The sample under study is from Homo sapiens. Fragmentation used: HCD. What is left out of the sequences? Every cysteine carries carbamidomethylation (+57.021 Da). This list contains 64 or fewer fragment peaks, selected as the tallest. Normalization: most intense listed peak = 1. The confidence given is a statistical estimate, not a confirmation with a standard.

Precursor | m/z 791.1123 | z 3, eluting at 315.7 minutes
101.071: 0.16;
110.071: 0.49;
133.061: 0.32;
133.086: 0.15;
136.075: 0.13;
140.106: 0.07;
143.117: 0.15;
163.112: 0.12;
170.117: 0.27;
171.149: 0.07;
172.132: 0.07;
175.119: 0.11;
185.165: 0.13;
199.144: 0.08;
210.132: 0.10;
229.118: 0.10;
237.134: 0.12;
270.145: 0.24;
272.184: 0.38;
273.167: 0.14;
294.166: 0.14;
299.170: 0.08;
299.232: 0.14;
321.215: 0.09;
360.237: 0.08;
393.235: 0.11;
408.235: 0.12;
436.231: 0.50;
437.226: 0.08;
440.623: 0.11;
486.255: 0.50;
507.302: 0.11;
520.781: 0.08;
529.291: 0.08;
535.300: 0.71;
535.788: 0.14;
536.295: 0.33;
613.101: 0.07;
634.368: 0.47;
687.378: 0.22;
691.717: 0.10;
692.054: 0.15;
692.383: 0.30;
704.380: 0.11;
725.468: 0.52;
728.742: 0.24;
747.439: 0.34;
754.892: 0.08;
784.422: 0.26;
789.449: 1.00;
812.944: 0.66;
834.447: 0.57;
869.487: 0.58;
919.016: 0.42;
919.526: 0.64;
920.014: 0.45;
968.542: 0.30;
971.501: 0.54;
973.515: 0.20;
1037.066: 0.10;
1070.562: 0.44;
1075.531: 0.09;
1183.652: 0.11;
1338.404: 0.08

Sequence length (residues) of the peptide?
22 residues.

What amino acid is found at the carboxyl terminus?
Arginine, i.e. R.

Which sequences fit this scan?
1. AVQHVVIGPSSLIVHFNEVIGR - confident

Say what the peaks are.
175.119 y1+, 687.378 y6+, 834.447 y7+, 971.501 y8+, 486.255 y8++, 1070.562 y9+, 535.788 y9++, 1183.652 y10+, 692.383 y12++, 784.422 y14++, 812.944 y15++, 869.487 y16++, 919.016 y17++, 968.542 y18++, 1037.066 y19++, 691.717 y19+++, 299.170 b3+, 436.231 b4+, 535.300 b5+, 634.368 b6+, 747.439 b7+, 529.291 b11-H2O++, 143.117 a2+, 408.235 a4+, 507.302 a5+, 171.149 internal-VV-CO, 199.144 internal-VV, 229.118 internal-EV, 237.134 internal-HV, 101.071 Imm-Q, 110.071 Imm-H, 692.054 y19+++ isotope